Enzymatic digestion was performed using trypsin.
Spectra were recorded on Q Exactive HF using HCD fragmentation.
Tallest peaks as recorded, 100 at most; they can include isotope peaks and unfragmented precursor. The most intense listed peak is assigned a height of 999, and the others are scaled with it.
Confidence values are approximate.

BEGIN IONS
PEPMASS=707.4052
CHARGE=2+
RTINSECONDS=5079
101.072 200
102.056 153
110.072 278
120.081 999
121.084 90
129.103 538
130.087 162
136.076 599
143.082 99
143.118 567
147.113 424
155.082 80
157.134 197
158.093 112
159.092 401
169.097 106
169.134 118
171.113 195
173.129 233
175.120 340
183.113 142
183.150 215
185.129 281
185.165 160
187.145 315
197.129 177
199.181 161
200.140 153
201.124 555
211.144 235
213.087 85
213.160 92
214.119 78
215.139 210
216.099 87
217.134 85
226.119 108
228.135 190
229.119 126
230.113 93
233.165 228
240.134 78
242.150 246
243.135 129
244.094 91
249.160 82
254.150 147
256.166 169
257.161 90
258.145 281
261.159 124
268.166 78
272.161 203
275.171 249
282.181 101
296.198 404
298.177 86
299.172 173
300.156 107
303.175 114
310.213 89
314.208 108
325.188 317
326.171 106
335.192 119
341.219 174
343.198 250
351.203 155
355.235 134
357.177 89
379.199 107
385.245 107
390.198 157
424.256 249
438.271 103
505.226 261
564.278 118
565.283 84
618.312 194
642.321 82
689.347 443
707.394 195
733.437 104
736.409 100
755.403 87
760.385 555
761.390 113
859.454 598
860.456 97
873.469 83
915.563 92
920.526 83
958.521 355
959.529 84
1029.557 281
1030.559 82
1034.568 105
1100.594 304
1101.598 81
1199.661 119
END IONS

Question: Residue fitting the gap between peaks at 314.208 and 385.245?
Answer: Measured gap 71.037 versus residue mass 71.037: a match to alanine (A).

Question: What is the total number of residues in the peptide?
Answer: A total of 14 residues.

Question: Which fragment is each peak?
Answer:
147.113,y1
275.171,y2
390.198,y3
505.226,y4
618.312,y5
689.347,y6
760.385,y7
859.454,y8
958.521,y9
1029.557,y10
1100.594,y11
201.124,b2
314.208,b3
385.245,b4
129.103,y1-H2O
130.087,y1-NH3
257.161,y2-H2O
258.145,y2-NH3
183.113,b2-H2O
296.198,b3-H2O
438.271,b5-H2O
173.129,a2
242.150,int AAV
254.150,int SIA-H2O
256.166,int IAA
272.161,int SIA
300.156,int ALD
341.219,int AAVV
343.198,int SIAA
355.235,int IAAV
101.072,Imm-Q
761.390,y7 isotope
860.456,y8 isotope
959.529,y9 isotope
1030.559,y10 isotope
1101.598,y11 isotope

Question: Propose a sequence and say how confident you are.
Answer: LSIAAVVAALDDQK [99%]

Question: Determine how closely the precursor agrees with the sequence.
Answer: m/z (calc) = 707.4010; error = +5.9 ppm.

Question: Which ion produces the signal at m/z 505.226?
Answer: Peak at m/z 505.226, assigned y4: the last 4 residues (DDQK), charge 1+.

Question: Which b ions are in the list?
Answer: b2, b3 and b4.

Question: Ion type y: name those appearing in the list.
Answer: y1, y2, y3, y4, y5, y6, y7, y8, y9, y10 and y11.